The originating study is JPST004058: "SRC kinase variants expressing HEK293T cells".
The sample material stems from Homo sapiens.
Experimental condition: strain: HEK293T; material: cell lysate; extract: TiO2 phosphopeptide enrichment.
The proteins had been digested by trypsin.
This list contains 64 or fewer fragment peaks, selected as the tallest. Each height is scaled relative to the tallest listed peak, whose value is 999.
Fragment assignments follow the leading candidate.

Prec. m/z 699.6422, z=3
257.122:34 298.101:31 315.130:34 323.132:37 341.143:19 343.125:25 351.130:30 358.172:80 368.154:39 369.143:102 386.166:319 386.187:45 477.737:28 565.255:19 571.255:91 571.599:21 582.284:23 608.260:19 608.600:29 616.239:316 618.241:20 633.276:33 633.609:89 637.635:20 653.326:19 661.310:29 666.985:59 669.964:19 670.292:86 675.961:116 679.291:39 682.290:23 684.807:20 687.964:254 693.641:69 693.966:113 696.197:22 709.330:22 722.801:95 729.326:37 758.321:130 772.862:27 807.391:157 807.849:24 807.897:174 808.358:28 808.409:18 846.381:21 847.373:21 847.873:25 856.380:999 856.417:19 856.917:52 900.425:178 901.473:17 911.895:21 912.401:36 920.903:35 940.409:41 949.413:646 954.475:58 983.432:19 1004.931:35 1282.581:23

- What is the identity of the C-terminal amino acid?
  K (lysine).

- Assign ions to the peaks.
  {"856.380": "y14++", "949.413": "y16++", "386.166": "b4", "616.239": "y4", "900.425": "y16-H3PO4++", "807.897": "y14-H3PO4++ M+1", "807.391": "y14-H3PO4++", "758.321": "y12++", "675.961": "y17+++", "693.966": "prec-NH3+++", "369.143": "b4-NH3", "722.801": "y11++", "358.172": "a4", "693.641": "prec-H2O+++", "666.985": "prec-H3PO4+++", "954.475": "y7", "940.409": "y16-H2O++", "368.154": "b4-H2O", "729.326": "y5", "912.401": "y15-NH3++", "1004.931": "y17-NH3++", "920.903": "y15++", "315.130": "QGE internal", "257.122": "b3", "633.276": "y16+++", "477.737": "y7++", "808.358": "y13++ M+1", "847.873": "y14-NH3++", "807.849": "y13++", "582.284": "b6", "709.330": "y12-H3PO4++", "911.895": "y15-H2O++", "847.373": "y14-H2O++", "684.807": "b13++", "653.326": "b7", "565.255": "b6-NH3"}

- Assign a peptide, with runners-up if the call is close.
  AQGEPVAGHES(ph)PKIPY(ph)EK, very strong, 99%